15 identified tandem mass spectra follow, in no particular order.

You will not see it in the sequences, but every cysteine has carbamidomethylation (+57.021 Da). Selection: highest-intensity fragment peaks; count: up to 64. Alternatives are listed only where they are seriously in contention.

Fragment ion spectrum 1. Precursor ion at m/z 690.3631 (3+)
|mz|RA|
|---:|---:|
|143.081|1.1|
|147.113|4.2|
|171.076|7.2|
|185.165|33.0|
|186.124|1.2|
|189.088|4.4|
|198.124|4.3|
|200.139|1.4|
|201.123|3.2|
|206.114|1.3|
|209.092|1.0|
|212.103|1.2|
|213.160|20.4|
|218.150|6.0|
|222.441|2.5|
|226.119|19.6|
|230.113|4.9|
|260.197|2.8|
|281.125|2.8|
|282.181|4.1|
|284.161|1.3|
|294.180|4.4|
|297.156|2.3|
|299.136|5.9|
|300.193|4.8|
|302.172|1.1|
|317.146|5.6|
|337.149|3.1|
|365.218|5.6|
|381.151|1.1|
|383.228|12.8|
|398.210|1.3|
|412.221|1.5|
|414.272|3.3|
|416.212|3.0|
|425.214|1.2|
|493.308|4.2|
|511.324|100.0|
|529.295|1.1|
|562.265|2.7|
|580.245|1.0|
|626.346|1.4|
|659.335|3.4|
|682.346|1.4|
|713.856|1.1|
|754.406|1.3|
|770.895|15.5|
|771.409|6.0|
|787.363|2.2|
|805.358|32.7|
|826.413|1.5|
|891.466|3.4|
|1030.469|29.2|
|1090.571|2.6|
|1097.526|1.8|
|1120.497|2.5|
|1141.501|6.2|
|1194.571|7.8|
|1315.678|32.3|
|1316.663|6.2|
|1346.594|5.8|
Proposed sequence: VLSTQPQPQAQHQDPPVAK
ID confidence: secure, 99%
Modifications: none; Protein's organism: Verticillium dahliae
Peak identities: y1 147.11, internal ST-H2O 171.08, a2 185.17, internal ST 189.09, internal QP-CO 198.12, y2-H2O 200.14, y2-NH3 201.12, internal TQ-H2O 212.10, b2 213.16, y2 218.15, internal QP 226.12, internal TQ 230.11, b3-H2O 282.18, internal LST-H2O 284.16, internal PPV 294.18, internal PQA 297.16, internal STQ-H2O 299.14, b3 300.19, internal LST 302.17, internal STQ 317.15, internal PPVA 365.22, internal HQD 381.15, b4-H2O 383.23, y4 414.27, internal QPQA 425.21, y5 511.32, b5 529.30, b6 626.35, b13-NH3(2+) 713.86, b7 754.41, y14(2+) 770.90, y15-NH3(2+) 826.41, y8 891.47, y10 1090.57, b12 1315.68

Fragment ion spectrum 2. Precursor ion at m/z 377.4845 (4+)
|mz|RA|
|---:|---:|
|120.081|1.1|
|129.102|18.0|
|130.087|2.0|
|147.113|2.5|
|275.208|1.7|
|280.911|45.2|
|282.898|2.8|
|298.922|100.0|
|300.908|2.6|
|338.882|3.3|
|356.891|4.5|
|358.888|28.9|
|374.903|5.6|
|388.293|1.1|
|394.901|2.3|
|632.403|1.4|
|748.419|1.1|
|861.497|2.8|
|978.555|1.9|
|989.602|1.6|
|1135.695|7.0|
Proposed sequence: SGVKPFRSFLLKK
ID confidence: probable, 90%
Modifications: none
Peak identities: Imm-F 120.08, y1-H2O 129.10, y1-NH3 130.09, y1 147.11, y2 275.21, y3 388.29, y10(2+) 632.40, y9 1135.70

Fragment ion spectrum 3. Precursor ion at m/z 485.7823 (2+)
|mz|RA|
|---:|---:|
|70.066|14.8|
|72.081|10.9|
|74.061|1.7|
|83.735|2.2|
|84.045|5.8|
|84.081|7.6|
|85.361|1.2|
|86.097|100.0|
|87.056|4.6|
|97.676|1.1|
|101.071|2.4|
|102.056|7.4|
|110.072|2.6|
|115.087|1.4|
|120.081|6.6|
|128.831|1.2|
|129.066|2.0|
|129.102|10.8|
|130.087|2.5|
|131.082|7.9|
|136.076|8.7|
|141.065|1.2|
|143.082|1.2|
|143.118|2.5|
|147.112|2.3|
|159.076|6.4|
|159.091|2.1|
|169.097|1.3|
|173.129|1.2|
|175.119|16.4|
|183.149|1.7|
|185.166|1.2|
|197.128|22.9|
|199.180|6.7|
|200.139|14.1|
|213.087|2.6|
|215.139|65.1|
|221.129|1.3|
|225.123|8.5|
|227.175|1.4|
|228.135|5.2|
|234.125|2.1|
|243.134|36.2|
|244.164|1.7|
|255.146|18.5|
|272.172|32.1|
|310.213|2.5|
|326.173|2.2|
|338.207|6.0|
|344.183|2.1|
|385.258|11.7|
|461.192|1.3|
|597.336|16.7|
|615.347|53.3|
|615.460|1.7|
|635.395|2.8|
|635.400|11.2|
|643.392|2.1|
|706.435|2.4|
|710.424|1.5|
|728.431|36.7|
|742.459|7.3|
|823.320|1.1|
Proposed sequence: ELLETLPR
ID confidence: probable, 95%
Modifications: none
Peak identities: Imm-P 70.07, Imm-T 74.06, Imm-E-H2O 84.05, Imm-L/I 86.10, a1 102.06, y1 175.12, internal LL-CO 199.18, a2 215.14, b2-H2O 225.12, internal LL 227.18, b2 243.13, y2-NH3 255.15, y2 272.17, internal LET-H2O 326.17, b3-H2O 338.21, internal LET 344.18, y3 385.26, y5-H2O 597.34, y5 615.35, y6-H2O 710.42, y6 728.43

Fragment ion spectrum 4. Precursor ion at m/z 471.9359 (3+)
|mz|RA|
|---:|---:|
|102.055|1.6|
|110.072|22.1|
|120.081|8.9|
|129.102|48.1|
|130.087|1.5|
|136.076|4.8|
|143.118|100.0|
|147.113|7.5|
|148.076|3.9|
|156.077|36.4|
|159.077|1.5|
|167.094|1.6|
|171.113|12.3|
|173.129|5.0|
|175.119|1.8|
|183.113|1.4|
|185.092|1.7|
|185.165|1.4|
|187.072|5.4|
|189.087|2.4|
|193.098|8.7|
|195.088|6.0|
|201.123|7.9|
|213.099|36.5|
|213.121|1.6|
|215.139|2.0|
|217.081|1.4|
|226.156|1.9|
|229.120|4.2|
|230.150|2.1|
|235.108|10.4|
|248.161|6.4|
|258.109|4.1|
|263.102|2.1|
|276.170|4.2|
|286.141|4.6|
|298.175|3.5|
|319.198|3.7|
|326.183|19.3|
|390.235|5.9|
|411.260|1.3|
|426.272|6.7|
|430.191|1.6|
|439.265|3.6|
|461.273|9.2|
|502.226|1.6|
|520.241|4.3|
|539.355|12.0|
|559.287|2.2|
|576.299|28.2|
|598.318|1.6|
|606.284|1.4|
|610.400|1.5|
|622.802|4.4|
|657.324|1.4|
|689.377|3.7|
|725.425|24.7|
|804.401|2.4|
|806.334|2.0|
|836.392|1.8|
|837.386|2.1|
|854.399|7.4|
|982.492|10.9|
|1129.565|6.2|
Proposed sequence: KPSLLADIDAAATK
ID confidence: secure, 99%
Modifications: none
Peak identities: y1-H2O 129.10, y1-NH3 130.09, y1 147.11, b2 226.16, y2-H2O 230.15, y2 248.16, internal DAA 258.11, internal PSL 298.18, y3 319.20, y4 390.24, internal PSLL 411.26, b4 426.27, y5 461.27, b5 539.36, y6 576.30, b6 610.40, y7 689.38, b7 725.43

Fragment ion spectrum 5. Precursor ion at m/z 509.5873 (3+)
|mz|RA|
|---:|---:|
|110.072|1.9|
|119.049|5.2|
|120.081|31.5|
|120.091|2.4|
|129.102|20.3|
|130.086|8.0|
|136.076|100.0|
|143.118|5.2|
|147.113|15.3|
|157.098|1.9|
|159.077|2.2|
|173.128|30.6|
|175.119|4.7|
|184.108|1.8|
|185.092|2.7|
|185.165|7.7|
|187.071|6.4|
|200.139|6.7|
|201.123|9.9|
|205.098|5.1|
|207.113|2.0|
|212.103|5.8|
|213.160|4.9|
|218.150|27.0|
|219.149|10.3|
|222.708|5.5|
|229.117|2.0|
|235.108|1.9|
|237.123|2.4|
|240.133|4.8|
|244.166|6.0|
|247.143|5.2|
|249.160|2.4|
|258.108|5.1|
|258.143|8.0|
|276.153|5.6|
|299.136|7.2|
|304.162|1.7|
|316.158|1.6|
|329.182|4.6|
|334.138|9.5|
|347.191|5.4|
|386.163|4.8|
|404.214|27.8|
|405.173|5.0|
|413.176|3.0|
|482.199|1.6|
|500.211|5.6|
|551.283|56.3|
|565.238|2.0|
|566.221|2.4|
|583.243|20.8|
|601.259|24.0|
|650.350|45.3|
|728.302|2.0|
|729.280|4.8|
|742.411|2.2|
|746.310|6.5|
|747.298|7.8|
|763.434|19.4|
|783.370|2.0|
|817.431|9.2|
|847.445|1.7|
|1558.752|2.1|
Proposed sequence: SPNSNTYIVFGEAK
ID confidence: secure, 99%
Modifications: none
Peak identities: Imm-F 120.08, y1-H2O 129.10, y1-NH3 130.09, Imm-Y 136.08, y1 147.11, a2 157.10, internal GE-CO 159.08, internal PN-CO 184.11, b2 185.09, internal IV-CO 185.17, internal GE 187.07, y2-H2O 200.14, y2-NH3 201.12, internal FG 205.10, internal PN 212.10, internal IV 213.16, y2 218.15, internal VF-CO 219.15, internal VF 247.14, internal GEA 258.11, b3 299.14, y3-H2O 329.18, internal FGE 334.14, y3 347.19, b4 386.16, y4 404.21, internal PNSN 413.18, b5-H2O 482.20, b5 500.21, y5 551.28, b6-H2O 583.24, b6 601.26, y6 650.35, b7-H2O 746.31, b7-NH3 747.30, y7 763.43

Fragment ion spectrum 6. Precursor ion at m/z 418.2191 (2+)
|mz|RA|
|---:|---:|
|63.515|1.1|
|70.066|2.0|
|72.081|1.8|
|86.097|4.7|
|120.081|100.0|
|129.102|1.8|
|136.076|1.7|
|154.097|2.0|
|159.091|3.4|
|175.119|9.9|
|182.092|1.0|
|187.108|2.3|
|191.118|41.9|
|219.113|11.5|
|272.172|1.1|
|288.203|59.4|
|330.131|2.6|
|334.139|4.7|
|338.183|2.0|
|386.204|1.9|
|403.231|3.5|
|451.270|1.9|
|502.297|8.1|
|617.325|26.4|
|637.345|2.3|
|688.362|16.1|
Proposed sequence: FADVDIR
ID confidence: secure, 99%
Modifications: none; Protein's organism: Verticillium dahliae
Peak identities: Imm-V 72.08, Imm-L/I 86.10, Imm-F 120.08, y1 175.12, a2 191.12, b2 219.11, y2 288.20, internal DVD 330.13, b3 334.14, y3-NH3 386.20, y3 403.23, y4 502.30, y5 617.33, y6 688.36

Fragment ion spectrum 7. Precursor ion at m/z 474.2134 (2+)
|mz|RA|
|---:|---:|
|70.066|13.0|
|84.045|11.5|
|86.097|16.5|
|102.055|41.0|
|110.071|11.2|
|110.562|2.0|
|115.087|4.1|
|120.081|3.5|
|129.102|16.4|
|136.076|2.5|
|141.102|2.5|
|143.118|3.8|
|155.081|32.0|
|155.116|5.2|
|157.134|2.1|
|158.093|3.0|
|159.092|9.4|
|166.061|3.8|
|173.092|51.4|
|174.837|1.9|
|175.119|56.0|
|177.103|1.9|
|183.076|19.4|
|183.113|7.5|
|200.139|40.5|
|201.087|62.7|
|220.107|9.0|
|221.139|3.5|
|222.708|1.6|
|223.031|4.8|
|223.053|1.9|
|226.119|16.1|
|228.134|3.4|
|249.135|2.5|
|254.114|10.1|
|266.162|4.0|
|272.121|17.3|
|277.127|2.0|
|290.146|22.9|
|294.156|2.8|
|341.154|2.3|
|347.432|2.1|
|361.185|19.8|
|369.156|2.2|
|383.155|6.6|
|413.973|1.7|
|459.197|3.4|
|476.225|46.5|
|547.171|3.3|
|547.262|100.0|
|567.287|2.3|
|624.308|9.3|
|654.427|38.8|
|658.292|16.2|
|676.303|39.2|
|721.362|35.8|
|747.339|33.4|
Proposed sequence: EAAEAWDR
ID confidence: secure, 99%
Modifications: none; Protein's organism: Verticillium dahliae
Peak identities: Imm-E-H2O 84.05, a1 102.06, y1-NH3 158.09, Imm-W 159.09, a2 173.09, y1 175.12, b2-H2O 183.08, b2 201.09, b3-H2O 254.11, b3 272.12, y2 290.15, b4-H2O 383.16, y3-NH3 459.20, y3 476.23, y4 547.26, y5 676.30, y6 747.34

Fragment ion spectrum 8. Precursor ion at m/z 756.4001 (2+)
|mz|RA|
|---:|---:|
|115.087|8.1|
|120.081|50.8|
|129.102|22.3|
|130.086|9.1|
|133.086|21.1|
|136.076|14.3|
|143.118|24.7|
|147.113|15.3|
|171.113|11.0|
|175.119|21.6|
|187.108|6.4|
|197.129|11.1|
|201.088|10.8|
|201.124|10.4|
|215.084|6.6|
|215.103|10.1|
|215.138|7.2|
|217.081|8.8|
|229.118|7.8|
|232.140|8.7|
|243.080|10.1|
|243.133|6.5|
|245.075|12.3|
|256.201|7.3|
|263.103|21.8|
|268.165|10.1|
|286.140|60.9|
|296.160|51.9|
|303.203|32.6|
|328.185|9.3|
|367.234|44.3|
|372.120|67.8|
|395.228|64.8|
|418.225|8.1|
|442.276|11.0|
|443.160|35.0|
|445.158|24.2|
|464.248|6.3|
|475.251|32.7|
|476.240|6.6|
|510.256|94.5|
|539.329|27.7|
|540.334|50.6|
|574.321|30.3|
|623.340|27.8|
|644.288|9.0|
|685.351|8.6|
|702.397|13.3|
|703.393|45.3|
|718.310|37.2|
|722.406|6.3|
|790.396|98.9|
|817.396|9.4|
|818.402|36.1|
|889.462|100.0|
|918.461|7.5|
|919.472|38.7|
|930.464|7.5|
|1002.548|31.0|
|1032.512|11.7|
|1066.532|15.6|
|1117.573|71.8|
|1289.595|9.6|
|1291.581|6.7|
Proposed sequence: (-17.03)-QIAVDIVSEVGDGVK
ID confidence: secure, 99%
Modifications: cyclisation to pyroglutamate on the N-terminus
Peak identities: y1-H2O 129.10, y1-NH3 130.09, internal AV-CO 143.12, y1 147.11, internal AV 171.11, internal VS 187.11, a2 197.13, internal DI-CO 201.12, internal VD 215.10, internal SE 217.08, internal DI 229.12, a3 268.17, internal AVD 286.14, b3 296.16, y3 303.20, internal VDI 328.19, a4 367.23, b4 395.23, y4 418.23, y5 475.25, b5 510.26, y6 574.32, b6 623.34, y7-H2O 685.35, b7 722.41, y8 790.40, y9 889.46, y10 1002.55, y11 1117.57

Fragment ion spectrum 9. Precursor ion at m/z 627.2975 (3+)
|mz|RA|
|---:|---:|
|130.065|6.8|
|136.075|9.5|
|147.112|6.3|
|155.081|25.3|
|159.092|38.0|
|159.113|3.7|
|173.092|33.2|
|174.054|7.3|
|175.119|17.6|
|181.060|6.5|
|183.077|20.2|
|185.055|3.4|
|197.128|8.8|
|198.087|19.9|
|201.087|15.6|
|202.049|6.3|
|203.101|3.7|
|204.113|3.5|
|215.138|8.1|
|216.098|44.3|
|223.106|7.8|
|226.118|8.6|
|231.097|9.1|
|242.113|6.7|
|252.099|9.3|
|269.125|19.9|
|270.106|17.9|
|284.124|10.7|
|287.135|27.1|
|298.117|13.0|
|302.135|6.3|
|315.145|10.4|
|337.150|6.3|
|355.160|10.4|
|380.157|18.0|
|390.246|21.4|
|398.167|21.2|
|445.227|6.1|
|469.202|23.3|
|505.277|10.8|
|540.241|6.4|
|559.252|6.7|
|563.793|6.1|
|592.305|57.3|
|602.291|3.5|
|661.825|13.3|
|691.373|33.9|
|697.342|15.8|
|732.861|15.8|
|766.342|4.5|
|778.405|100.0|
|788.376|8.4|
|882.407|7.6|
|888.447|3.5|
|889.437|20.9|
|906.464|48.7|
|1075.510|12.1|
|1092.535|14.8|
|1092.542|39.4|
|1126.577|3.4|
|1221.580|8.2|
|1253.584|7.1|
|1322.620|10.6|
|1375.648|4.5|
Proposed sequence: EASQAATEWQSVSDSKR
ID confidence: secure, 99%
Modifications: none
Peak identities: Imm-W 159.09, a2 173.09, y1 175.12, b2-H2O 183.08, internal SQ-H2O 198.09, b2 201.09, internal TE-CO 203.10, internal SQ 216.10, internal TE 231.10, internal ASQ-H2O 269.13, b3-H2O 270.11, internal ATE-H2O 284.12, internal ASQ 287.14, internal ATE 302.14, internal WQ 315.15, y3 390.25, b4-H2O 398.17, y8-NH3(2+) 445.23, b5-H2O 469.20, y4 505.28, b6-H2O 540.24, y5 592.31, y10-H2O(2+) 602.29, y11(2+) 661.83, y6 691.37, y12(2+) 697.34, y13(2+) 732.86, y7 778.41, y14-NH3(2+) 788.38, y8-H2O 888.45, y8-NH3 889.44, y8 906.46, y9-NH3 1075.51, y9 1092.54, y10 1221.58

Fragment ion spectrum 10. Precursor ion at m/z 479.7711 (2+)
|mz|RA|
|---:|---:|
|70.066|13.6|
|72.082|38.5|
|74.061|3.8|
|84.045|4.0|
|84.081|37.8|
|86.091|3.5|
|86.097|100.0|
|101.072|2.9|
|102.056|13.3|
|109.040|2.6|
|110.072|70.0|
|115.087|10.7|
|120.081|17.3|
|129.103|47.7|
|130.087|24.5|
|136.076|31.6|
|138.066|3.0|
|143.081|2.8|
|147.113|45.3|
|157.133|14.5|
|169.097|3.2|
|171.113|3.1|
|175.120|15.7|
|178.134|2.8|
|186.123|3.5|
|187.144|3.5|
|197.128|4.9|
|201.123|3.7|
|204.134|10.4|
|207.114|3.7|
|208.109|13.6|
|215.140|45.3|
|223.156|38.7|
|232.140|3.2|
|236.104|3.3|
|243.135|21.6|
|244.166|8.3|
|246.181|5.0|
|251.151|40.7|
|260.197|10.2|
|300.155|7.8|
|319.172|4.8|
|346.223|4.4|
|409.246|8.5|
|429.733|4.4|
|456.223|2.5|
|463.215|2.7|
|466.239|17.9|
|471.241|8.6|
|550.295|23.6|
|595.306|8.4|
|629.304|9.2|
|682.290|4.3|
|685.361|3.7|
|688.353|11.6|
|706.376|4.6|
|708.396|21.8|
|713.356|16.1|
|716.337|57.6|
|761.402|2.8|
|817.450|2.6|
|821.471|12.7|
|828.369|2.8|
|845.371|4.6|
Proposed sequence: HLLADYVK
ID confidence: secure, 99%
Modifications: none
Peak identities: Imm-V 72.08, Imm-K-NH3 84.08, Imm-L/I 86.10, Imm-H 110.07, y1-H2O 129.10, y1-NH3 130.09, Imm-Y 136.08, y1 147.11, a2 223.16, y2 246.18, b2 251.15, internal LAD 300.16, b3-H2O 346.22, y3 409.25, b5 550.30, y5 595.31, y6 708.40, b6 713.36, y7 821.47

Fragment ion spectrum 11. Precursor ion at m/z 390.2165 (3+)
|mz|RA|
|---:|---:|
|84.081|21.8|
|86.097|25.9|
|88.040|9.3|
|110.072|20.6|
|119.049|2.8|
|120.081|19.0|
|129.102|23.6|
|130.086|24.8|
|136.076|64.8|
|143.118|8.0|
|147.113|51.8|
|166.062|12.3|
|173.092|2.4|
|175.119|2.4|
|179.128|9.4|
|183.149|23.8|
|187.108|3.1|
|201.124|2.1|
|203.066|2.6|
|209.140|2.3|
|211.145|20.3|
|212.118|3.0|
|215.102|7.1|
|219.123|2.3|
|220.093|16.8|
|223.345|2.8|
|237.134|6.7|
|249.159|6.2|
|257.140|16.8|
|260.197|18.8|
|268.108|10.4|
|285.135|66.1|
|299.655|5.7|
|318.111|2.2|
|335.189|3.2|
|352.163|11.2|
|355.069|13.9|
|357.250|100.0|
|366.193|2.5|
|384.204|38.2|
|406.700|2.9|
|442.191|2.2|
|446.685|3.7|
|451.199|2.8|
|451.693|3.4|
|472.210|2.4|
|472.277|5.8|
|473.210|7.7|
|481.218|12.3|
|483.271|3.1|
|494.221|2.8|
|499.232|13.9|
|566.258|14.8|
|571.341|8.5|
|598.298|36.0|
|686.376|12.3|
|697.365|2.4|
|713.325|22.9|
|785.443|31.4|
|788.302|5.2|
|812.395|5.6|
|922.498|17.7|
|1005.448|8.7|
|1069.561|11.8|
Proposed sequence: VFHVDVDPLK
ID confidence: secure, 99%
Modifications: none; Protein's organism: Verticillium dahliae
Peak identities: Imm-K-NH3 84.08, Imm-L/I 86.10, Imm-D 88.04, Imm-H 110.07, Imm-F 120.08, y1-H2O 129.10, y1-NH3 130.09, y1 147.11, y3(2+) 179.13, internal PL-CO 183.15, internal VD-CO 187.11, internal HV-CO 209.14, internal PL 211.15, internal VD 215.10, internal HV 237.13, internal FH-CO 257.14, y2 260.20, internal FH 285.14, b5(2+) 299.66, internal HVD 352.16, y3 357.25, b3-H2O 366.19, b3 384.20, b7(2+) 406.70, y4 472.28, b4 483.27, internal FHVD 499.23, y5 571.34, b5 598.30, y6 686.38, b6 697.37, y7 785.44, b7 812.40, y8 922.50, y9 1069.56

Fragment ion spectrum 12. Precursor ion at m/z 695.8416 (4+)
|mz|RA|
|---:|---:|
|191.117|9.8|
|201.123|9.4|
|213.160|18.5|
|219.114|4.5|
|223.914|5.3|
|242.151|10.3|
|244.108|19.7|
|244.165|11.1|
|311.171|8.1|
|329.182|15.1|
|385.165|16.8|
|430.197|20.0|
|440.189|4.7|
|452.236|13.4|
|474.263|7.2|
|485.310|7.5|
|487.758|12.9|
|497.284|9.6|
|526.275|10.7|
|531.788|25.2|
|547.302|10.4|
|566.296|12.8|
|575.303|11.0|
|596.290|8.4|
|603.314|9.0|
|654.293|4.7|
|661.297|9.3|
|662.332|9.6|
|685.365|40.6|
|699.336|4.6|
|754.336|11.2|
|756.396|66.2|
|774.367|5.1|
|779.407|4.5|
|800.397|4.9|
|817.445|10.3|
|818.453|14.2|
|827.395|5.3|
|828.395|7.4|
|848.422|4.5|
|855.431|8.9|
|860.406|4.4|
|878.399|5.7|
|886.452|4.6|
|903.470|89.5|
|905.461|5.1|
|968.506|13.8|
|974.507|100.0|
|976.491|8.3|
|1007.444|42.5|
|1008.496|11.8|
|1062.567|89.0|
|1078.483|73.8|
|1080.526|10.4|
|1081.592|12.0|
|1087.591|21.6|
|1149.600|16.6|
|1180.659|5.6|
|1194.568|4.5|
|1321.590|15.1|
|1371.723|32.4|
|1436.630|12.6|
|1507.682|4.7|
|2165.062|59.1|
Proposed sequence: SVWGWPAGHALDSEEAIAFASTHNVK
ID confidence: probable, 90%
Modifications: none; Protein's organism: Verticillium dahliae
Peak identities: internal STHN 440.19, y8(2+) 452.24, y9(2+) 487.76, y4 497.28, internal PAGHAL 547.30, y6 685.37, y7 756.40, y8-NH3 886.45, y8 903.47, y9 974.51, y10 1087.59, y21 2165.06

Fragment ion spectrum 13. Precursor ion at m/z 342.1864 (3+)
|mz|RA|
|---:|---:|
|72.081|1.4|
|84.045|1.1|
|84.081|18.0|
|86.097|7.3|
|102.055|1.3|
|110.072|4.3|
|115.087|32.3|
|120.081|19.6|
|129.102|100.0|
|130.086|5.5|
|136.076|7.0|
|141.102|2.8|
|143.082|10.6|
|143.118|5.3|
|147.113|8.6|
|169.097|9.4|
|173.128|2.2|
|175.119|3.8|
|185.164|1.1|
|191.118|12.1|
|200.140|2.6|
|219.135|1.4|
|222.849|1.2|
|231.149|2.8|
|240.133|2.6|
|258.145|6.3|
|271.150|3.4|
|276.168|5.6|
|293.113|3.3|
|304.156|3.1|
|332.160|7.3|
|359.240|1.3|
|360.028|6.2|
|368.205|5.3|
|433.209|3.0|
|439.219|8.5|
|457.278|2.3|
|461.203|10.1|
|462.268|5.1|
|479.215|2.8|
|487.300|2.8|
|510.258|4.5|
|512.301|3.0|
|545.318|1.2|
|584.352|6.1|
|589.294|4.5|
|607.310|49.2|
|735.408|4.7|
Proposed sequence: AAFKPAYEK
ID confidence: secure, 99%
Modifications: none; Protein's organism: Verticillium dahliae
Peak identities: Imm-E-H2O 84.05, Imm-K-NH3 84.08, Imm-E 102.06, a2 115.09, Imm-F 120.08, y1-H2O 129.10, y1-NH3 130.09, Imm-Y 136.08, internal PA-CO 141.10, b2 143.08, y1 147.11, internal PA 169.10, y2-H2O 258.15, internal YE 293.11, y5(2+) 304.16, internal PAY 332.16, y6(2+) 368.21, y3 439.22, internal PAYE 461.20, y4 510.26, y5-H2O 589.29, y5 607.31, y6 735.41

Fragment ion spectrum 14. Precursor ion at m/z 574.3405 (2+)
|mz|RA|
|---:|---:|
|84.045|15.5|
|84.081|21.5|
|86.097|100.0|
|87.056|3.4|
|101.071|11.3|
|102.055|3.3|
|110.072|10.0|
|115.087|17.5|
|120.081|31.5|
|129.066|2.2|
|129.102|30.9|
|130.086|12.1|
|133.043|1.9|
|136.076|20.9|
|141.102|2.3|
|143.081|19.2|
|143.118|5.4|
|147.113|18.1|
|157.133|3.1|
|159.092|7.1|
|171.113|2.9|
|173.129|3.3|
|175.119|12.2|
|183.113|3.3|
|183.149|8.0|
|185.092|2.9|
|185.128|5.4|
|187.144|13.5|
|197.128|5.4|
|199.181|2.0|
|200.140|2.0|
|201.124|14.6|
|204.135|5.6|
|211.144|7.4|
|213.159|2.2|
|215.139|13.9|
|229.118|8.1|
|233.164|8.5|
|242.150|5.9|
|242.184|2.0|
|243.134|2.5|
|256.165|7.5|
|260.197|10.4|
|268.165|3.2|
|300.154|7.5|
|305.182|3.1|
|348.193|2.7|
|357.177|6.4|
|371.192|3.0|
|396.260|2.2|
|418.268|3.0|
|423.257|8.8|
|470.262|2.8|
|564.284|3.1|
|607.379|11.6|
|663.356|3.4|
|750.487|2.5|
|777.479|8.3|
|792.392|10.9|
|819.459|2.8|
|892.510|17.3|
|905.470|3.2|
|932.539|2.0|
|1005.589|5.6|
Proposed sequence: AALDAVAIYLK
ID confidence: secure, 99%
Modifications: none
Peak identities: Imm-K-NH3 84.08, Imm-L/I 86.10, a2 115.09, y1-H2O 129.10, y1-NH3 130.09, Imm-Y 136.08, b2 143.08, internal AV-CO 143.12, y1 147.11, internal AL-CO 157.13, internal AV 171.11, internal AL 185.13, internal LD-CO 201.12, internal LD 229.12, internal AVA 242.15, y2-H2O 242.18, b3 256.17, y2 260.20, internal ALD 300.15, internal AIY 348.19, internal DAVA 357.18, b4 371.19, y3 423.26, y5 607.38, y7 777.48, y8 892.51, y9 1005.59

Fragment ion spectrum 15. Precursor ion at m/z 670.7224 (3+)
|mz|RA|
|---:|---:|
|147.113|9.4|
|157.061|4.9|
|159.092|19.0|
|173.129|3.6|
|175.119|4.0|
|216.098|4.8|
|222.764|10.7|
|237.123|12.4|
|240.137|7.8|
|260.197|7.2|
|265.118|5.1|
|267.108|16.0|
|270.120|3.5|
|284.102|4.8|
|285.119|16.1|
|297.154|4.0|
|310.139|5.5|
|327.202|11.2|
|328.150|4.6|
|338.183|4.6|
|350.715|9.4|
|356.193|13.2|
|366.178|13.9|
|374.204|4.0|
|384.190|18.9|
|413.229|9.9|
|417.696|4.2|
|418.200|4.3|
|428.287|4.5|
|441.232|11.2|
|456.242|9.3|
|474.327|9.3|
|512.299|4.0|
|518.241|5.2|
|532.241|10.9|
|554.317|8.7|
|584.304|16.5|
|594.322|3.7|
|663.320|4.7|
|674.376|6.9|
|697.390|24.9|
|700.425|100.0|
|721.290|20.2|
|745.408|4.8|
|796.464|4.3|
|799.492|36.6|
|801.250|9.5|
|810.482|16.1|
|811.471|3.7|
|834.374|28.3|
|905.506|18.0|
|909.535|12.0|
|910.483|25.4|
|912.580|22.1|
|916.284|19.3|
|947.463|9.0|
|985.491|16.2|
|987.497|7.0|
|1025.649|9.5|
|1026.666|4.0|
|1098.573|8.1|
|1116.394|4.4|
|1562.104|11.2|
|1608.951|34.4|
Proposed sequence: AGSSVPTKEQILVPETLLK
ID confidence: secure, 99%
Modifications: none; Protein's organism: Verticillium dahliae
Peak identities: y1 147.11, b3 216.10, y2 260.20, b4-H2O 285.12, internal PET-H2O 310.14, internal PTK 327.20, internal PET 328.15, y6(2+) 350.72, b5-H2O 384.19, internal PETL 441.23, internal PTKE 456.24, y4 474.33, internal PETLL 554.32, internal PTKEQ 584.30, internal PTKEQI 697.39, y6 700.43, y14-NH3(2+) 796.46, y7 799.49, y8 912.58, b10 985.49, y9 1025.65, b11 1098.57, y14 1608.95

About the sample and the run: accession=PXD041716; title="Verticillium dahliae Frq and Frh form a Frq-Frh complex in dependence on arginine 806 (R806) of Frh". The sample derives from Verticillium dahliae JR2. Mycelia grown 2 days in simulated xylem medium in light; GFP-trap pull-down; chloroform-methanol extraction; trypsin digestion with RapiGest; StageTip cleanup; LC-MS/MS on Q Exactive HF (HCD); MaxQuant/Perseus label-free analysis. Protease for the digest: trypsin. Instrument used: Q Exactive HF. The software merged each recognised isotope cluster into one peak at charge 1.